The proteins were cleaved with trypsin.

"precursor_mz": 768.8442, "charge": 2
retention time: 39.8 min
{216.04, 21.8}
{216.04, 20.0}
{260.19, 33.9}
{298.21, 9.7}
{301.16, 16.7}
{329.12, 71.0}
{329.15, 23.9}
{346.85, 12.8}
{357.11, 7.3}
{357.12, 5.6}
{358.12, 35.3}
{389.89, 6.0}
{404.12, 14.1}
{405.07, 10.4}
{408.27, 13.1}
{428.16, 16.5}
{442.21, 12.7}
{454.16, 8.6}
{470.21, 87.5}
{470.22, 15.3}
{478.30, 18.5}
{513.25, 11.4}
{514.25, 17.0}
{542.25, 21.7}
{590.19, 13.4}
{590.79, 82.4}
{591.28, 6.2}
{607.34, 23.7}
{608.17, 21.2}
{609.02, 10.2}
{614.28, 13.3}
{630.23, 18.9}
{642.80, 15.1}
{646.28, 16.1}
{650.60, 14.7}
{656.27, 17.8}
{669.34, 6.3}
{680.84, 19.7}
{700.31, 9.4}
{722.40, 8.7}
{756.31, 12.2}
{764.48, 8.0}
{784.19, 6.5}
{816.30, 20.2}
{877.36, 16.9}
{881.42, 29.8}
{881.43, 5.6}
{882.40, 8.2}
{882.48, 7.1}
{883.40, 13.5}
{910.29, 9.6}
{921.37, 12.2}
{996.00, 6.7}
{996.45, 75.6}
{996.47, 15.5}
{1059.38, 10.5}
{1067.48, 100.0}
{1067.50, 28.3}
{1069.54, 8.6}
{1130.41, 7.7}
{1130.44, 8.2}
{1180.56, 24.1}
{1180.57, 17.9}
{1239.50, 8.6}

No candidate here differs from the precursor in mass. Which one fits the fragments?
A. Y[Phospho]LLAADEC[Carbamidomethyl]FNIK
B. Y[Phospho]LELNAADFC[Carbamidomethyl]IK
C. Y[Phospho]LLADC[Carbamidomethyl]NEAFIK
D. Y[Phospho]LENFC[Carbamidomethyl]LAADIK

Option C. How many b and y ions match? 6 for A, 3 for B, 13 for C and 3 for D.

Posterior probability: 0.99
Peak labels:
- a1, 216.04
- a2, 329.12
- b2, 357.12
- C[Carbamidomethyl]NE internal, 404.12
- a3, 442.21
- b3, 470.21
- y4, 478.30
- y10(2+), 590.79
- y5, 607.34
- b5, 656.27
- b6, 816.30
- y7, 881.42
- y8, 996.45
- b8, 1059.38
- y9, 1067.48
- b9, 1130.41
- y10, 1180.57